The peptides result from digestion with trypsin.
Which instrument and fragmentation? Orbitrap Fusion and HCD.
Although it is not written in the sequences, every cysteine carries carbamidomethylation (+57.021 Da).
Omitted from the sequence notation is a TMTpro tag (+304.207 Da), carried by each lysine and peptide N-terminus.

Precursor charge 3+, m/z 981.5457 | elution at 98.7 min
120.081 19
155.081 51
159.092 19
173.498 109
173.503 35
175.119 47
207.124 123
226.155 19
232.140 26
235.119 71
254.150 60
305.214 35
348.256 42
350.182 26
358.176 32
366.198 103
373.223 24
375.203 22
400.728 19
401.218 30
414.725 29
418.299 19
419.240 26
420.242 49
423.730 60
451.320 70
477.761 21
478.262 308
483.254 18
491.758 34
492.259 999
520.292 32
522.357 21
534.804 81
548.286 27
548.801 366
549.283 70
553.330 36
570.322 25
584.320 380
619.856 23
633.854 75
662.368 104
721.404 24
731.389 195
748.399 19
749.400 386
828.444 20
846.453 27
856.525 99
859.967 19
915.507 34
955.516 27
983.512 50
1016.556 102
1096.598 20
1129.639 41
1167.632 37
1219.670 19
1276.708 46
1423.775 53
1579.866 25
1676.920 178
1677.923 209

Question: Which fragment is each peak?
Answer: 175.119 y1 +R | 856.525 y8 | 1016.556 y9 +C | 1129.639 y10 +I | 1276.708 y11 +F | 1423.775 y12 +F | 1579.866 y14 +GV | 1676.920 y15 +P | 420.242 b1 +D | 549.283 b2 +E | 662.368 b3 +I | 749.400 b4 +S | 846.453 b5 +P | 983.512 b6 +H | 492.259 b6^2 | 1096.598 b7 +L | 548.801 b7^2 | 1167.632 b8 +A | 584.320 b8^2 | 633.854 b9^2 +V | 915.507 y17-NH3^2 | 731.389 b4-H2O | 828.444 b5-H2O | 483.254 b6-H2O^2 | 721.404 a4 | 955.516 a6 | 155.081 int. PG | 207.124 int. PH-CO | 235.119 int. PH | 254.150 int. VPG | 401.218 int. PGVF | 419.240 int. PHLA | 548.286 int. PGVFF | 120.081 F immonium | 305.214 tag ion | 1677.923 y15 iso1

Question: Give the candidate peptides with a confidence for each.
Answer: DEISPHLAVPGVFFICPLTGVTLR (0.99)

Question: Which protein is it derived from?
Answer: UBX domain protein 6 (Ubxn6, A0A0G2K012), residues 193 to 216; it is shared, with other genes numbering 1.

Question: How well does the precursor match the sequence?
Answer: The theoretical value, m/z 981.5426, yields a relative error of +3.1 ppm.